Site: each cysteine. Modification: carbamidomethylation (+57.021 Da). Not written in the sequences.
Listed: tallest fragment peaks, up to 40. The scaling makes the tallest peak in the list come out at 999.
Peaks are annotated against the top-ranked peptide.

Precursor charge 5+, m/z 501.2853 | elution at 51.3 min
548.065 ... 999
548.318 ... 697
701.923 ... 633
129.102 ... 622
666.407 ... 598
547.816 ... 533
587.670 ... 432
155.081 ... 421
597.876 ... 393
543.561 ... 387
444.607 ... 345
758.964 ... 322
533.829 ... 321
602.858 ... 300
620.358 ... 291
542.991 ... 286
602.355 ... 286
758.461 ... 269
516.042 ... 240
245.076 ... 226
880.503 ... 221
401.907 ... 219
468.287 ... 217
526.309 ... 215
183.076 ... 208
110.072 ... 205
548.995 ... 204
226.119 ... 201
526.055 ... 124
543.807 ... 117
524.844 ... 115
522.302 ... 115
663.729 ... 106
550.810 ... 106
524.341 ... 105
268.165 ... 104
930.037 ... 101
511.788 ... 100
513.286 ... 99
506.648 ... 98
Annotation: 110.072 immonium H, 129.102 y1-H2O, 183.076 b2-H2O, 444.607 y10^3, 468.287 y11^3, 524.341 y8^2, 524.844 y8^2 iso1, 548.995 y13^3, 597.876 y9^2, 620.358 y15^3, 666.407 y10^2, 701.923 y11^2, 758.461 y12^2, 758.964 y12^2 iso1, 880.503 y14^2, 930.037 y15^2
Peptide: EALSNKVDELAHFLLRKYRAK picked at isotope +1
Confidence: 0.90
PTMs: none | Chemical formula: C113H185N33O31 | Theoretical neutral mass: 2500.3914 Da | Explained intensity: 42% | Organism: Homo sapiens | Precursor neutral mass: 2501.390 Da (M+1 peak)

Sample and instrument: The analysed material came from Homo sapiens. The digesting enzyme was trypsin. Precursors were fragmented using HCD.